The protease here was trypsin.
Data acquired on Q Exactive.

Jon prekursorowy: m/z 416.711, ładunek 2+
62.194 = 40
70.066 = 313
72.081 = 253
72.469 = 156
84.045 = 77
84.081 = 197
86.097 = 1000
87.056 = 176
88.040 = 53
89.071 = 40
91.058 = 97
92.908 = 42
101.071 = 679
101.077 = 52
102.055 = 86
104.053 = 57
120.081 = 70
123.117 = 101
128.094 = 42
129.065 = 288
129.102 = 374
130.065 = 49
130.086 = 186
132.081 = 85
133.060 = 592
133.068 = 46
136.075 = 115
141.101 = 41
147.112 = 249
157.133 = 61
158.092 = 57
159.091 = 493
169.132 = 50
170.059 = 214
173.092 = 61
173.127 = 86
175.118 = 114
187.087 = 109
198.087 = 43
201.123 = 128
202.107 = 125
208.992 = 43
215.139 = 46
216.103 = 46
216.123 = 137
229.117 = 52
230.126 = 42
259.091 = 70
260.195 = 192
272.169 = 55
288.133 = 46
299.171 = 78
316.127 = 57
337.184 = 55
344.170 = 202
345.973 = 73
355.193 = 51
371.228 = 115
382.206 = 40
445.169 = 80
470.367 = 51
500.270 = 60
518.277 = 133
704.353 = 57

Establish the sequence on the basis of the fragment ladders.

Precursor: m/z 416.711; charge: 2+; neutral mass: 831.407 Da.

y-ion series, C-terminus onward, starting at 19.018 (water plus a proton):
y1 147.112: +128.094 = K
y2 260.195: +113.083 = L/I
y4 518.277: +258.082 = perhaps E + E
y5 704.353: +186.076 = W
The whole peptide (MH+) lies 128.06 above the last y ion, matching a gap that fits Q, or A + G (order open)

These steps get as far as (128.06 Da)W(258.082 Da)LK, leaving the gaps open. Each L may be isoleucine.

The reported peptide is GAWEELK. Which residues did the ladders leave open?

The gap of 128.06 is GA, calculated 128.059.
The gap of 258.082 is EE, calculated 258.085.
Its calculated mass is 831.413 Da, and the precursor gives 831.407.

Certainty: 95%
Ions assigned:
mz,ion
86.097,L/I immonium
101.071,a(2)
159.091,W immonium
129.102,y(1)-H2O
129.065,b(2)
147.112,y(1)
344.170,y(5)-NH3^2+
84.081,K-NH3 immonium
260.195,y(2)
130.086,y(1)-NH3
518.277,y(4)
371.228,y(3)-H2O
102.055,E immonium
445.169,internal-WEE
84.045,E-H2O immonium
259.091,internal-EE
500.270,y(4)-H2O
316.127,internal-WE
704.353,y(5)
288.133,internal-WE-CO